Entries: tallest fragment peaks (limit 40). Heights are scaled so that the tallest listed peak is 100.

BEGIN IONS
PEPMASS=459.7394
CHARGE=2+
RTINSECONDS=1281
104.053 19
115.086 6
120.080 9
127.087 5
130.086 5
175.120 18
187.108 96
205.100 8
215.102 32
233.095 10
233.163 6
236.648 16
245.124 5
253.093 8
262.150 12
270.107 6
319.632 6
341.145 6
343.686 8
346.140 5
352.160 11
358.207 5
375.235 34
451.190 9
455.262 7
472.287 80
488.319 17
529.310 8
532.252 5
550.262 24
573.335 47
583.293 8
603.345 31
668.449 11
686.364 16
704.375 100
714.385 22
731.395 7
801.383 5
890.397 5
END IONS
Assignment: DVMTPLSR
Chance of being right: 0.99
Monoisotopic mass: 917.4641 Da
Share of listed intensity explained: 70%
Cleavages seen: 6 of 7
Protein's organism: Akkermansia muciniphila
Measured neutral mass: 917.464 Da
Order not shown by the fragments: D1-V2
Marked peaks: Imm-M at 104.053 | y1 at 175.120 | a2 at 187.108 | int MT-CO at 205.100 | b2 at 215.102 | int MT at 233.095 | y4++ at 236.648 | y2-NH3 at 245.124 | y2 at 262.150 | y6-H2O++ at 343.686 | b3 at 346.140 | y3-NH3 at 358.207 | y3 at 375.235 | y4-NH3 at 455.262 | y4 at 472.287 | y5 at 573.335 | y6-H2O at 686.364 | y6 at 704.375
Probably co-isolated: TPHDVPQDILSR, 3+, precursor 459.91. Ions: b4 at 451.190 | y4 at 488.319 | b5 at 550.262 | y5 at 603.345 | b8 at 890.397

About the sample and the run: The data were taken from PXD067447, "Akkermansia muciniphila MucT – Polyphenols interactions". This sample is of Akkermansia muciniphila ATCC BAA-835 origin. Recorded for this sample: strain: MucT (ATCC BAA-835); material: cells; medium: basal medium; treatment: vehicle control; time: 12 h. Cleavage enzyme: trypsin. Instrument and fragmentation method: Orbitrap Exploris 480, HCD.